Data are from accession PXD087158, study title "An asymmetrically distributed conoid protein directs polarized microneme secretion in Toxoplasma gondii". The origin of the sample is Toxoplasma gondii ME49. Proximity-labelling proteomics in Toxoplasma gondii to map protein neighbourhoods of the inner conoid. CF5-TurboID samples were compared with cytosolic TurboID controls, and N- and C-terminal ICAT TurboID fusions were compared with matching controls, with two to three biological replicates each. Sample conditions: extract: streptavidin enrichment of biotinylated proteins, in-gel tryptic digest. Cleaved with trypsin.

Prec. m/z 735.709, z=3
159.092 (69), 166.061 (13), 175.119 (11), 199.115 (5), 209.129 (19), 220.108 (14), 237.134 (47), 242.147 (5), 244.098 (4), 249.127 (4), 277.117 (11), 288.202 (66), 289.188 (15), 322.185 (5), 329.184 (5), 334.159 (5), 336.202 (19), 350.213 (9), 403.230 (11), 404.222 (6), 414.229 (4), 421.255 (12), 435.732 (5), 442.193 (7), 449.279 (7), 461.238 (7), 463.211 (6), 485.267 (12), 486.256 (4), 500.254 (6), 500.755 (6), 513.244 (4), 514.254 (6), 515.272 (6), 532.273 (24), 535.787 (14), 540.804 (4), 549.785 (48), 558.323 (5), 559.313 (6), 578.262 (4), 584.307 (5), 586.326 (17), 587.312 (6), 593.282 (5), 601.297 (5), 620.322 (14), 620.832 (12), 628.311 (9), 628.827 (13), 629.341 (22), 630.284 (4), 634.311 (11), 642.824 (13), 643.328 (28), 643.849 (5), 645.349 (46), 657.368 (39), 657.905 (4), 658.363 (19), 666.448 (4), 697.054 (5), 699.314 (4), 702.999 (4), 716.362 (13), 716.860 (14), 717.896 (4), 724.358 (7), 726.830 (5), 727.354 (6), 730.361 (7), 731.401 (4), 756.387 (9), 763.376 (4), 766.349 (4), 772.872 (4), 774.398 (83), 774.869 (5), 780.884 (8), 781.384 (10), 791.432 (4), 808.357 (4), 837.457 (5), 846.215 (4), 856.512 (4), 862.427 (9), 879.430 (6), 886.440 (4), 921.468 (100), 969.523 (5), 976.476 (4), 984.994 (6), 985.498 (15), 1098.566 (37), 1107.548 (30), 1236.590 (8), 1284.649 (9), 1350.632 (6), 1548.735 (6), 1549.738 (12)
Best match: VHVLHAPTNEWFEIEDLR
Reliability: secure, 99%
Modified residues: none
Share of listed intensity explained: 56%
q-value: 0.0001
Protein: Ubiquitin specific protease 39 isoform 2, putative (TGME49_294360, A0A125YRG5)
Position in protein: 465-482
Observed mass: 2204.105 Da
Order not fixed by the main ion series: V1-H2, L4-A6, P7-T8
Fragment matches:
mz,ion
175.119,y1
288.202,y2
403.230,y3
532.273,y4
774.398,y6
921.468,y7
461.238,y7++
1107.548,y8
1236.590,y9
1350.632,y10
1548.735,y12
774.869,y12++
984.994,y16++
237.134,b2
336.202,b3
969.523,b9
485.267,b9++
1098.566,b10
549.785,b10++
1284.649,b11
642.824,b11++
716.362,b12++
780.884,b13++
756.387,y6-H2O
766.349,y12-NH3++
976.476,y16-NH3++
634.311,b11-NH3++
277.117,FE internal
322.185,LHA internal
421.255,VLHA internal
442.193,PTNE internal
159.092,imm(W)
716.860,b12++ iso1
781.384,b13++ iso1